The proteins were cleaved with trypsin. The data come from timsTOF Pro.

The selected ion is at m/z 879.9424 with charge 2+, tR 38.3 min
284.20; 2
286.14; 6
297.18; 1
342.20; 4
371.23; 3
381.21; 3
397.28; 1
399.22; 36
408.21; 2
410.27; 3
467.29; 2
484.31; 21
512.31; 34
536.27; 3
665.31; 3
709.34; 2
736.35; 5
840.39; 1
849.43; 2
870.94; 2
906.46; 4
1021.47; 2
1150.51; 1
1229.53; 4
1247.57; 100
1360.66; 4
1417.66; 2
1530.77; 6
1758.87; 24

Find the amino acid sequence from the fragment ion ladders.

The precursor ion (m/z 879.9424, charge 2+) has a neutral mass of 1757.870 Da.

From the C-terminus, the y series, with water plus one proton (19.018) as its origin:
y ion 408.21: +389.19 = a gap, not read here
y ion 536.27: +128.06 = Q
y ion 665.31: +129.04 = E
y ion 736.35: +71.04 = A
y ion 849.43: +113.08 = L/I
y ion 906.46: +57.03 = G
y ion 1021.47: +115.01 = D
y ion 1150.51: +129.04 = E
y ion 1247.57: +97.06 = P
y ion 1360.66: +113.09 = L/I
y ion 1530.77: +170.11 = a gap, perhaps A + V, or G + L/I
Last y ion to whole peptide (MH+): 228.11 = a gap, perhaps D + L/I, or E + V, or M + P

b series, read from the N-terminus, beginning at a proton (1.007):
b ion 342.20: +341.19 = a gap, not read here
b ion 399.22: +57.02 = G
b ion 512.31: +113.09 = L/I

Across the two ladders, b 342.20 to the complement of y 1530.77: 113.09 = L/I

Result: [228.11 Da]LGLPEDGLAEQ[389.19 Da], incomplete where a mass is shown. Each L may be isoleucine.

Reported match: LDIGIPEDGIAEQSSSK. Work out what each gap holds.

LD weighs 228.111, for the gap of 228.11.
SSSK weighs 389.191, for the gap of 389.19.
Total: 1757.868 Da calculated, 1757.870 Da from the precursor.

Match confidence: 0.99
Peak identities: 284.20 internal IGI, 286.14 internal DIG, 342.20 b3, 371.23 a4, 381.21 b4-H2O, 399.22 b4, 408.21 y4, 484.31 a5, 512.31 b5, 536.27 y5, 665.31 y6, 709.34 y14++, 736.35 y7, 849.43 y8, 870.94 prec-H2O++, 906.46 y9, 1021.47 y10, 1150.51 y11, 1247.57 y12, 1360.66 y13, 1530.77 y15, 1758.87 prec